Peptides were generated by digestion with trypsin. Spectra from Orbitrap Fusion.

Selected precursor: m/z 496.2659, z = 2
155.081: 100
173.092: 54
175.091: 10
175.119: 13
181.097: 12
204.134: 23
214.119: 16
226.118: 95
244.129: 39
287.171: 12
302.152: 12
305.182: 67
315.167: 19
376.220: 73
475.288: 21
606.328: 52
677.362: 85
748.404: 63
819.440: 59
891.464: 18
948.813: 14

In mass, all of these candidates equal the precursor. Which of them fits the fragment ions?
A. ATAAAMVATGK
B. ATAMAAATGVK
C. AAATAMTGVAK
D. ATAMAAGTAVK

Which one? A, ATAAAMVATGK. Per candidate, the matched b and y ions number 11 for A, 5 for B, 5 for C and 5 for D.

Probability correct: 0.99
Fragment annotation: {"y2": 204.13, "y3": 305.18, "y4": 376.22, "y5": 475.29, "y6": 606.33, "y7": 677.36, "y8": 748.40, "y9": 819.44, "b2": 173.09, "b3": 244.13, "b4": 315.17, "y3-H2O": 287.17, "b2-H2O": 155.08, "b3-H2O": 226.12, "int(AAA)": 214.12, "int(AMV)": 302.15}